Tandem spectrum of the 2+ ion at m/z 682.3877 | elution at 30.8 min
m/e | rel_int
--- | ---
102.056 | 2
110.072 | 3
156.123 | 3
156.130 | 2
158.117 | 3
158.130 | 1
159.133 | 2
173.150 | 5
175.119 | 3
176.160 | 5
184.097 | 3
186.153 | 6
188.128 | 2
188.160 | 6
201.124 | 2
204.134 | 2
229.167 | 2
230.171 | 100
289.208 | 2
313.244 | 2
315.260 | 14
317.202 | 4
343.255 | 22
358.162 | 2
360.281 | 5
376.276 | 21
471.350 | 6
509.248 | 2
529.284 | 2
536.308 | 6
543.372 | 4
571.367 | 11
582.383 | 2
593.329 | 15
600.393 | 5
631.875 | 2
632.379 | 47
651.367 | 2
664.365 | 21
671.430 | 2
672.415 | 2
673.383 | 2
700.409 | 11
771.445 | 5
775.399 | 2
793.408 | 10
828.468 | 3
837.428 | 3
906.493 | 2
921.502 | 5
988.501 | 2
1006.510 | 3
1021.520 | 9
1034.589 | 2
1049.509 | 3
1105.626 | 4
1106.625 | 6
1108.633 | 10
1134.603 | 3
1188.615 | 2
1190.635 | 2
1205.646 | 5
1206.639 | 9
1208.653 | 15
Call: (tmt)-LK(succ)EAGC(cam)K(tmt)
Confidence: 0.90
Alternatives: none found
Modified residues: a TMT 6/10/11-plex tag on the N-terminus, succinylation on K2, carbamidomethylation on C6 and a TMT 6/10/11-plex tag on K7; Molecular formula: C53[13C]8H104N12[15N]2O18S; Calculated monoisotopic mass: 1362.7583 Da; Precursor mass error: +1.9 ppm; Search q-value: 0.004; From protein: C->U-editing enzyme APOBEC-2 (Apobec2, Q9WV35); Location: 169-175; Organism: Mus musculus
Peaks accounted for: 102.056 (Imm-E) | 230.171 (intact tag) | 315.260 (a1) | 343.255 (b1) | 376.276 (y1) | 536.308 (y2) | 543.372 (a2) | 571.367 (b2) | 593.329 (y3) | 664.365 (y4) | 672.415 (a3) | 673.383 (parent-H2O^2) | 700.409 (b3) | 771.445 (b4) | 775.399 (y5-H2O) | 793.408 (y5) | 828.468 (b5) | 988.501 (b6) | 1021.520 (y6)

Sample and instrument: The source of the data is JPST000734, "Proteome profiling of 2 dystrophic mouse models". Source species: Mus musculus. Sample details: strain: C57BL/6 background; material: tibialis anterior muscle; health: mixed: healthy and Duchenne muscular dystrophy models; time: 16 weeks of age; multiplexed genotypes: wild type, mdx, mdx52 (3 mice each); fraction: IEF fraction 53. The enzyme used for digestion was trypsin. Tandem mass spectra were obtained on Q Exactive by means of HCD fragmentation.